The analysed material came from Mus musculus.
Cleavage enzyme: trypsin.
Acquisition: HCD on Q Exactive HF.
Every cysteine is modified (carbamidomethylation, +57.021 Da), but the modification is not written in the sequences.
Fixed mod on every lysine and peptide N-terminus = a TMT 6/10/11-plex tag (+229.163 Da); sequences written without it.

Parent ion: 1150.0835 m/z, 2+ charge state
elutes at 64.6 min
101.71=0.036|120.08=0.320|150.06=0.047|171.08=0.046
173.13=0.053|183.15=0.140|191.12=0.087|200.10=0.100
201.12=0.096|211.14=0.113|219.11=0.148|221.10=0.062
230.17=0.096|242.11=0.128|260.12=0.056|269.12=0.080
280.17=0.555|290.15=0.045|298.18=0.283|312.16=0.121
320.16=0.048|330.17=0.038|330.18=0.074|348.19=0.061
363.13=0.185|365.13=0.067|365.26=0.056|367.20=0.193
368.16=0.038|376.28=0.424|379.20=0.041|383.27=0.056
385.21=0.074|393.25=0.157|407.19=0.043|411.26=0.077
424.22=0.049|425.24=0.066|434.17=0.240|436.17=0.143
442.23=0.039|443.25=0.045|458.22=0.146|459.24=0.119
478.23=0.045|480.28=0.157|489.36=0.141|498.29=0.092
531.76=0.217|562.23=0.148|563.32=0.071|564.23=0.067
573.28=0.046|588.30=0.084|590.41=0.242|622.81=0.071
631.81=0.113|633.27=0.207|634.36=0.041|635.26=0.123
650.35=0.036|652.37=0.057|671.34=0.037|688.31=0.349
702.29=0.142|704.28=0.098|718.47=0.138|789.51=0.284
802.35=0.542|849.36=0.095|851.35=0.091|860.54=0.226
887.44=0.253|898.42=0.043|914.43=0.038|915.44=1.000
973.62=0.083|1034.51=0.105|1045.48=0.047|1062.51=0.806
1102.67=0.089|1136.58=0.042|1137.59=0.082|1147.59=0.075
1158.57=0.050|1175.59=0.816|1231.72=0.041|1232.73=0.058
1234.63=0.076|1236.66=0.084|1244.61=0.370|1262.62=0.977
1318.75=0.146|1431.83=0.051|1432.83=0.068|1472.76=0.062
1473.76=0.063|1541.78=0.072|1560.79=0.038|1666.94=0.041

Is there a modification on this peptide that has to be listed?
No reportable modification.

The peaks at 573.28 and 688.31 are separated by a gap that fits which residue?
A residue mass of 115.03, that of aspartate (D), matches the observed gap of 115.03.

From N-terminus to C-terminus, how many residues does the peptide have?
Number of residues: 19.

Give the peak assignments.
150.06: y(1) +M
221.10: y(2) +A
368.16: y(3) +F
459.24: b(2) +ND
573.28: b(3) +N
688.31: b(4) +D
802.35: b(5) +N
915.44: b(6) +I
1062.51: b(7) +F
1175.59: b(8) +L
1262.62: b(9) +S
1472.76: b(11) +PL
898.42: b(6)-17
1045.48: b(7)-17
1158.57: b(8)-17
1244.61: b(9)-18
1541.78: b(12)-18
887.44: a(6)
1034.51: a(7)
1147.59: a(8)
1234.63: a(9)
242.11: internal STA-18
260.12: internal STA
280.17: internal LSP-18
290.15: internal AFA
298.18: internal LSP
320.16: internal TAF
330.18: internal FLS-18
348.19: internal FLS
385.21: internal SPLS
407.19: internal STAF
411.26: internal LSPL
498.29: internal PLSIS
120.08: imm. F
230.17: tag ion
1473.76: b(11) isotope

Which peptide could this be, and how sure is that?
NDNDNIFLSPLSISTAFAM
Assignment confidence: 0.99
Could also be: none in contention